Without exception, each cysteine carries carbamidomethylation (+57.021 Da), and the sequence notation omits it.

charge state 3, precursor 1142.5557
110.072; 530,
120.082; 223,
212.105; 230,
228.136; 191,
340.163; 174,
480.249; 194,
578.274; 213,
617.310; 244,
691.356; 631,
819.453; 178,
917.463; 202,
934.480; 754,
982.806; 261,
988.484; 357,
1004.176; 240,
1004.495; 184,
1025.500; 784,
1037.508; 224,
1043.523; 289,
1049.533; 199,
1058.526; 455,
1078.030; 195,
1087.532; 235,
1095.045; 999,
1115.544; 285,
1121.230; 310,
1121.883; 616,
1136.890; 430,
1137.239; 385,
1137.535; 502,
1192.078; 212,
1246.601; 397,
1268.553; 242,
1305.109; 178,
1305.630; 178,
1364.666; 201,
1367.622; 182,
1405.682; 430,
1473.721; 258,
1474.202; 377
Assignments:
mz,ion
480.249,y4
617.310,y5 +H
1043.523,y9
1246.601,y20++
212.105,b2 +NP
340.163,b3 +Q
578.274,b5 +TH
691.356,b6 +L
819.453,b7 +K
934.480,b8 +D
1192.078,b19++
1473.721,b24++
1058.526,y17-NH3++
917.463,b8-NH3
1121.230,p-CH4SO+++
1136.890,p-NH3+++
228.136,internal-QV
110.072,immonium H
120.082,immonium F
Best match: NPQTHLKDPDM[Oxidation]VWDFWSLRPESLHQVSF (very likely)
PTMs: oxidation on M11 | Elemental formula: C156H225N41O45S | Explained intensity: 46% | Bonds covered: 9 of 27 | Source protein: Catalase (CAT, P04040) | Location: 171-198 | Organism: Homo sapiens | Residues whose order the peaks leave open: N1-P2, T4-H5, P9-R19, P20-L23, Q25-F28

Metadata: The origin of the sample is Homo sapiens. Fragmentation used: HCD.